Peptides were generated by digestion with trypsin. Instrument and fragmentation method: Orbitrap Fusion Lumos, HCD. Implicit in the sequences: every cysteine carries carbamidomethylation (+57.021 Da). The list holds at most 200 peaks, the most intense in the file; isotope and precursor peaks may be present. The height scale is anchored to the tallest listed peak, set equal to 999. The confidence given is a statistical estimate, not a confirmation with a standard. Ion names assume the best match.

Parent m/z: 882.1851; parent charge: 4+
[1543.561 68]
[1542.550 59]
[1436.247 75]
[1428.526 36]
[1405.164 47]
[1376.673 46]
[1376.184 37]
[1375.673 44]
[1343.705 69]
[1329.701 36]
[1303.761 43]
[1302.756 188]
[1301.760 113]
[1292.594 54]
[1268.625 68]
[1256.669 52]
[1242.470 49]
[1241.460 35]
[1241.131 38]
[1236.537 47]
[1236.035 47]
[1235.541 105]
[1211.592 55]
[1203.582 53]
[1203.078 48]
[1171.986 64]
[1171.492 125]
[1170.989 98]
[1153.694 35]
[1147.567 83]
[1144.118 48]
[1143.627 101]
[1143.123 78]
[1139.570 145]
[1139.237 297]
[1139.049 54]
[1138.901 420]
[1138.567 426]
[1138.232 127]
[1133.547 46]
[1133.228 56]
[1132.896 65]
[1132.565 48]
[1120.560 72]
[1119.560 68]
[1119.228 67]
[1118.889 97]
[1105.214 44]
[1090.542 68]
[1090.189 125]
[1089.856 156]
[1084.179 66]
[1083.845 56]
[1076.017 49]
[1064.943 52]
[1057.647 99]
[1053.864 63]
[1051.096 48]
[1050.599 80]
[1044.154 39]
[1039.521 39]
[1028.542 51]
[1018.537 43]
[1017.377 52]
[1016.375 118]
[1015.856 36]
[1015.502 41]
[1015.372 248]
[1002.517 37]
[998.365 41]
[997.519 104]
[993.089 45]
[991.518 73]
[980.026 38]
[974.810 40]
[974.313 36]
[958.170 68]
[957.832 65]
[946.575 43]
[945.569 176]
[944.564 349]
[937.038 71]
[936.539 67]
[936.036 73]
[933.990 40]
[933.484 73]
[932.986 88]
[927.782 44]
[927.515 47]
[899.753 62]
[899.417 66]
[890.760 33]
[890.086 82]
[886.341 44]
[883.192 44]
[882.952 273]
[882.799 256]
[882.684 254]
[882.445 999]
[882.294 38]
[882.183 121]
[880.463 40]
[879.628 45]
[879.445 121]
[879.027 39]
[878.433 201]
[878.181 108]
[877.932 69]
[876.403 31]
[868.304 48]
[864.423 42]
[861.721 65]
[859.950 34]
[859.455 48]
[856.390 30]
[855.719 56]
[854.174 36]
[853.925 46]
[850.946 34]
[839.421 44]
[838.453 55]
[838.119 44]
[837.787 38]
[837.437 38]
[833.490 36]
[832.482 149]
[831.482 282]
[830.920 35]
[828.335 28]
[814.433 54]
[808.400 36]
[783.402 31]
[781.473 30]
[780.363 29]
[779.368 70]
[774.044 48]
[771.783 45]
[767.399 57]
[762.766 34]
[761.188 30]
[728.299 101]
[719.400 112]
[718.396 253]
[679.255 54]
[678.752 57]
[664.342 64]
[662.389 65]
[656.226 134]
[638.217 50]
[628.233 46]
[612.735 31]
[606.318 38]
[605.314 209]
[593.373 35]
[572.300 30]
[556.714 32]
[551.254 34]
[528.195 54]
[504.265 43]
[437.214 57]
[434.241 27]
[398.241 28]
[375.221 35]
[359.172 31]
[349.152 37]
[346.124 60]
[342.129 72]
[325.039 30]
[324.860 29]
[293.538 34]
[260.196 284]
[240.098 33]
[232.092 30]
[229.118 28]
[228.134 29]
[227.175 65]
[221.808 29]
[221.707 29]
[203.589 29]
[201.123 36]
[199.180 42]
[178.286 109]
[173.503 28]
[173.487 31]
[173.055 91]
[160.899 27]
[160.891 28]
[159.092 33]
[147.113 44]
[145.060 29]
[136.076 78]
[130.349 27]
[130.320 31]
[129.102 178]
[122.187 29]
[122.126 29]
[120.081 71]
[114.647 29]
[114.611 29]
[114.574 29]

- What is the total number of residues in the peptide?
  It has 32 residues.

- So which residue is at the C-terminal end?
  Residue: lysine (K).

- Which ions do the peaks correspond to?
  147.113 -> y1; 260.196 -> y2; 375.221 -> y3; 504.265 -> y4; 605.314 -> y5; 718.396 -> y6; 831.482 -> y7; 944.564 -> y8; 1057.647 -> y9; 593.373 -> y10^2; 936.036 -> y16^2; 1143.123 -> y20^2; 837.787 -> y22^3; 1329.701 -> y23^2; 173.055 -> b2; 656.226 -> b7; 868.304 -> b9; 1015.372 -> b10; 556.714 -> b11^2; 678.752 -> b13^2; 1542.550 -> b15; 771.783 -> b15^2; 1170.989 -> b22^2; 129.102 -> y1-18; 638.217 -> b7-18; 145.060 -> a2; 232.092 -> a3; 628.233 -> a7; 877.932 -> precursor-17^4; 882.183 -> precursor^4; 342.129 -> int PED; 346.124 -> int TED; 528.195 -> int PEDAD; 120.081 -> F immonium; 606.318 -> y5 M+1; 679.255 -> b13^2 M+1; 719.400 -> y6 M+1; 832.482 -> y7 M+1; 833.490 -> y7 M+2; 838.119 -> y22^3 M+1; 838.453 -> y22^3 M+2; 878.181 -> precursor-17^4 M+1; 878.433 -> precursor-17^4 M+2; 936.539 -> y16^2 M+1; 937.038 -> y16^2 M+2; 945.569 -> y8 M+1; 946.575 -> y8 M+2; 1016.375 -> b10 M+1; 1017.377 -> b10 M+2; 1143.627 -> y20^2 M+1; 1171.492 -> b22^2 M+1; 1171.986 -> b22^2 M+2; 1543.561 -> b15 M+1

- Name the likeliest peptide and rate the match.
  - DGSGDSHPDFPEDADIDLKDVDKILLITEDLK: confident

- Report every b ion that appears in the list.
  b2, b7, b9, b10, b11, b13, b15 and b22.

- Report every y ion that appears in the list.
  y1, y2, y3, y4, y5, y6, y7, y8, y9, y10, y16, y20, y22 and y23.

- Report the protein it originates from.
  Peptidyl-prolyl cis-trans isomerase D (PPID, Q08752), residues 196 to 227.